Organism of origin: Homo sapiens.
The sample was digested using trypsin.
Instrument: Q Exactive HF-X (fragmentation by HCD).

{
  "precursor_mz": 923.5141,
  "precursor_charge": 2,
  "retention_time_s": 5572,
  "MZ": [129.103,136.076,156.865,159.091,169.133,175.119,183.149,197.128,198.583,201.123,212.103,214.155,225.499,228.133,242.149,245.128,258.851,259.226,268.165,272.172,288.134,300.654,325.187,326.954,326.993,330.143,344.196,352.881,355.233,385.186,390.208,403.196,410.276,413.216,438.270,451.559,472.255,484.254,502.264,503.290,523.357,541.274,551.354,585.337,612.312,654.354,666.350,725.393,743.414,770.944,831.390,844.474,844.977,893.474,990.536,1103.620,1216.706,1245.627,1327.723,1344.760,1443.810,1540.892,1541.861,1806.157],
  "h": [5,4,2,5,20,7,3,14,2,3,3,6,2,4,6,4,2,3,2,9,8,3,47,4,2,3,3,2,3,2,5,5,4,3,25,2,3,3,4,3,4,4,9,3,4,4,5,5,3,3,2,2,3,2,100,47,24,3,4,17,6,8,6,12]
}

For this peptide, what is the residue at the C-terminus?
The residue is arginine (R).

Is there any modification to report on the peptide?
No.

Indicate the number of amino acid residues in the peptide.
17 residues in total.

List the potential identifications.
ASFPVQILPNLYLGSAR
Probability: 99%
Other contenders: none found

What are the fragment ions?
136.076,Y immonium
169.133,internal PV-CO
175.119,y1+
197.128,internal PV
212.103,internal PN
214.155,internal QI-CO
228.133,internal VQ
242.149,internal QI
245.128,internal FP
288.134,b3-H2O+
325.187,internal PVQ
344.196,internal FPV
355.233,internal QIL
385.186,b4-H2O+
390.208,y4+
403.196,b4+
438.270,internal PVQI
472.255,internal FPVQ
484.254,b5-H2O+
502.264,b5+
503.290,y5+
551.354,internal PVQIL
612.312,b6-H2O+
666.350,y6+
725.393,b7-H2O+
743.414,b7+
770.944,y14++
844.474,y15++
844.977,y15++ 13C
893.474,y8+
990.536,y9+
1103.620,y10+
1216.706,y11+
1327.723,y12-NH3+
1344.760,y12+
1443.810,y13+
1540.892,y14+

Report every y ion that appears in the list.
y1, y4, y5, y6, y8, y9, y10, y11, y12, y13, y14 and y15.